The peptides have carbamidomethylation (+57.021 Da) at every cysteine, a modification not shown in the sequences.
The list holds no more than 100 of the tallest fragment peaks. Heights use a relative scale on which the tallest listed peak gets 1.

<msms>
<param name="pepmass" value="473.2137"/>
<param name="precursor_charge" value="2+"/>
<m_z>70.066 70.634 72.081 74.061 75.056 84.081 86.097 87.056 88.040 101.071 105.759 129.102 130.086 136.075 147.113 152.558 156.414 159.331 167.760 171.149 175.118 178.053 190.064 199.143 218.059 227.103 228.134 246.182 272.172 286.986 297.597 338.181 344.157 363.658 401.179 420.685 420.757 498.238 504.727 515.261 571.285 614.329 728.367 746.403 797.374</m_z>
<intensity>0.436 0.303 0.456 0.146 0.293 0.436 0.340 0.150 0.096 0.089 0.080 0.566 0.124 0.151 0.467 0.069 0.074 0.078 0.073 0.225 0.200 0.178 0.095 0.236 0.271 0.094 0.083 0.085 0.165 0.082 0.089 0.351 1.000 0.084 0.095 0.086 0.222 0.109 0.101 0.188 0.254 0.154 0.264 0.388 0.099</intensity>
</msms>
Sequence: GCNVDQPR - 0.99
Monoisotopic mass: 944.4134 Da
Bonds covered: 5 of 7
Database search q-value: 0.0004
Source protein: Glutamine--fructose-6-phosphate aminotransferase [isomerizing] (glmS, A0A1M5R4V5)
Residues: 600-607
Taxon: Flavobacterium johnsoniae
Residues the ladder does not order: G1-C2, D5-Q6
Ions assigned: y1 (175.12); y2 (272.17); y4 (515.26); y5 (614.33); y6 (728.37); b2 (218.06); y4-NH3 (498.24); a2 (190.06); imm P (70.07); imm V (72.08); imm N (87.06); imm D (88.04); imm Q (101.07)

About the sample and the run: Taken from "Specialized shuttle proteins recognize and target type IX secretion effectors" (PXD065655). Material from Flavobacterium johnsoniae was analysed. Sample conditions: strain: CJ1827 (streptomycin-resistant derivative of ATCC 17061); material: cell lysate; medium: Casitone Yeast Extract (CYE); extract: anti-GFP co-immunoprecipitation after DSSO cross-linking. The protease here was trypsin. What were the spectra measured on? Q Exactive Plus. Charge deconvolution was applied to those fragments whose charge was readable.